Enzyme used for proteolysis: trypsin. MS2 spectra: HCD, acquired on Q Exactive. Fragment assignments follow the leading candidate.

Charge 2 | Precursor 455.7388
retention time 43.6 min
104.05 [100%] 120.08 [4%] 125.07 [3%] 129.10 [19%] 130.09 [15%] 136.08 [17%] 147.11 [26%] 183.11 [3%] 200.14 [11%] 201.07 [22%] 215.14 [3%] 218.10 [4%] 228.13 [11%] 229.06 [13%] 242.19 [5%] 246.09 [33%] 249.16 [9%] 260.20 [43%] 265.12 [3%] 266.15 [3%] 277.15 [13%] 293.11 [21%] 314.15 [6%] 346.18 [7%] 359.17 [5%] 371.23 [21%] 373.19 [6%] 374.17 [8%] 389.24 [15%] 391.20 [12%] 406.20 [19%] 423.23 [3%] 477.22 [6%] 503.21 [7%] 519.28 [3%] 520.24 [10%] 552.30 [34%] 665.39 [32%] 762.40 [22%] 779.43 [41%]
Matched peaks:
147.11: y1
260.20: y2
389.24: y3
552.30: y4
665.39: y5
779.43: y6
246.09: b2
359.17: b3
129.10: y1-H2O
130.09: y1-NH3
242.19: y2-H2O
371.23: y3-H2O
762.40: y6-NH3
229.06: b2-NH3
218.10: a2
200.14: int NL-CO
228.13: int NL
249.16: int LY-CO
265.12: int YE-CO
277.15: int LY
293.11: int YE
391.20: int NLY
406.20: int LYE
519.28: int LYEL
520.24: int NLYE
104.05: immonium M
136.08: immonium Y
Match: MNLYELK (99%)
Modified residues: none
Chemical formula: C41H67N9O12S
Calculated mass: 909.4630 Da
Precursor error: +0.1 ppm
Explained intensity: 87%
Bonds covered: 6 of 6
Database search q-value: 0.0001
Precursor neutral mass: 909.463 Da
Order not fixed by the main ion series: none